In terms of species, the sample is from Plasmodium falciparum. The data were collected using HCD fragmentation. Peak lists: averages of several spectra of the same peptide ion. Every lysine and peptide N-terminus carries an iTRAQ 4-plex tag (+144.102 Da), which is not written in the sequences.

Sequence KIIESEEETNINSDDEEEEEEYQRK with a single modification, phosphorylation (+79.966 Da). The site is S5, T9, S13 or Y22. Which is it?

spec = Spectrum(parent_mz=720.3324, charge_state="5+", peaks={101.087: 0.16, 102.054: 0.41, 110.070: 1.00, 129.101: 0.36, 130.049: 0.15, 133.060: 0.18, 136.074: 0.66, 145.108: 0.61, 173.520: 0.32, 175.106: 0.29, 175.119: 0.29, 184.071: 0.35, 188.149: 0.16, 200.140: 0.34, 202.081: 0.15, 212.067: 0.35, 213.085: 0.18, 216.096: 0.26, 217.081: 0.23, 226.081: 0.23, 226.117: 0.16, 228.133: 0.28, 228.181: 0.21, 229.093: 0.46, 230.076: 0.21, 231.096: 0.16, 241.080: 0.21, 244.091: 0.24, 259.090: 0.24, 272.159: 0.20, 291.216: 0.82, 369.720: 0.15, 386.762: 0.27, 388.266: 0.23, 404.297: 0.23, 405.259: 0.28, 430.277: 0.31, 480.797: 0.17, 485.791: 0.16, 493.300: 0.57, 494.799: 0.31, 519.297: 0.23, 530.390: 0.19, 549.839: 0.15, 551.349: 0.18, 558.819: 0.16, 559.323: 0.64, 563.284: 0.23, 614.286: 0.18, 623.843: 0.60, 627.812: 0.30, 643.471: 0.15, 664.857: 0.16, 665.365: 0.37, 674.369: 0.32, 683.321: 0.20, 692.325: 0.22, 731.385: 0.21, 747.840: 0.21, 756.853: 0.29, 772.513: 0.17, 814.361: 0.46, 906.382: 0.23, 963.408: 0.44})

The position is S13, as in KIIESEEETNINS(+79.97)DDEEEEEEYQRK. Modification at S13 explains b9++ at 674.369 and b10++ at 731.385; modification at T9 does not. The assignment to S13 agrees with b7++ at 559.323, b8++ at 623.843 and b9++ at 674.369, while the assignment to S5 does not. S13 fits y8++ at 627.812, y10++ at 756.853 and y11++ at 814.361; the alternative, Y22, fails to.

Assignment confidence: high
Assigned peaks:
  102.054 Imm-E
  136.074 Imm-Y
  145.108 intact tag
  200.140 internal NI-CO
  213.085 internal ET-H2O
  216.096 internal TN
  217.081 internal ES
  228.133 internal NI
  231.096 internal ET
  241.080 internal EE-H2O
  259.090 internal EE
  291.216 y1
  369.720 y4++
  386.762 b4++
  430.277 b5++
  485.791 b6-H2O++
  494.799 b6++
  530.390 b2
  559.323 b7++
  563.284 y7++
  623.843 b8++
  627.812 y8++
  643.471 b3
  665.365 b9-H2O++
  674.369 b9++
  683.321 y9-H2O++
  692.325 y9++
  731.385 b10++
  747.840 y10-H2O++
  756.853 y10++
  772.513 b4
  814.361 y11++
  906.382 y13-H3PO4++
  963.408 y14-H3PO4++